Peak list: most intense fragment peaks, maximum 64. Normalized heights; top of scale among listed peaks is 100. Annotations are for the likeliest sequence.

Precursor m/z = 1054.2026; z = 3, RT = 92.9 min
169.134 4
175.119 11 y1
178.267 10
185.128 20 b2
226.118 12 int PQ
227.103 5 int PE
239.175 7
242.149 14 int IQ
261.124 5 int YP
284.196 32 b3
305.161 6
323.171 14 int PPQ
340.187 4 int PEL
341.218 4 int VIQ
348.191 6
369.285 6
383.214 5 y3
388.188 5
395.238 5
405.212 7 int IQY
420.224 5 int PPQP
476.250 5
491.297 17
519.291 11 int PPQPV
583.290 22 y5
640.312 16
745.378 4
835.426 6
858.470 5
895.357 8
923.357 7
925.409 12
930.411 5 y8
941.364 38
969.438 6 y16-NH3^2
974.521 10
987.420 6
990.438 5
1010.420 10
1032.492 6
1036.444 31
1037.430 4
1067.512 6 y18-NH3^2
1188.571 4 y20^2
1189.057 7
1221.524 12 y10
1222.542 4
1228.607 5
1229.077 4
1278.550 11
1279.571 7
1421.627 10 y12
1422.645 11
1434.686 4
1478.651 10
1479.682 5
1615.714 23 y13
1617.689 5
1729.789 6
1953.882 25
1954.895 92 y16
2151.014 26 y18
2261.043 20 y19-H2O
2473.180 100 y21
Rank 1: LAVIQYPPQPVPELH[Carbamidomethyl]SIYQTMDAEHAR
P(correct): 0.55
Lower-ranked matches: LAVIQYPPQPVPELHSIYQTMDAE[Carbamidomethyl]HAR, 0.05; another sequence or form, 0.40
Measured neutral mass: 3159.586 Da

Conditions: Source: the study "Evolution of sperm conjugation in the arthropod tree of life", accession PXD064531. The sample: organism: Cuerna striata; material: spermatostyles (pooled from several males); extract: SDS-PAGE gel slice, in-gel tryptic digest; fraction: gel slice 4. Enzyme used for proteolysis: trypsin. These spectra were measured on Orbitrap Fusion Lumos.